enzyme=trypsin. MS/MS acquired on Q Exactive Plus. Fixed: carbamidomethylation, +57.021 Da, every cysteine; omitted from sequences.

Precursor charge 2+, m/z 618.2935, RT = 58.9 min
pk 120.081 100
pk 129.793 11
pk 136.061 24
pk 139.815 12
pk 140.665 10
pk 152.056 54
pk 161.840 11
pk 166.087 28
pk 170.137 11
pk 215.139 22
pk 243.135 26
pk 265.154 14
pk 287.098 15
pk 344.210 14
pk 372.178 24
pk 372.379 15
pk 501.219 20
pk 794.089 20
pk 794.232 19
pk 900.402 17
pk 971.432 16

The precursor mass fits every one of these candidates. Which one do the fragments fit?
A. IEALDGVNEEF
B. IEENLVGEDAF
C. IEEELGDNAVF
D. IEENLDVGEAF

C, which is IEEELGDNAVF. Matched ions (b and y): 2 for A, 3 for B, 7 for C and 3 for D.

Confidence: 99%
Explained peaks: 120.081 -> F immonium, 166.087 -> y1, 215.139 -> a2, 243.135 -> b2, 265.154 -> y2, 287.098 -> GDN internal, 372.178 -> b3, 501.219 -> b4, 900.402 -> b8, 971.432 -> b9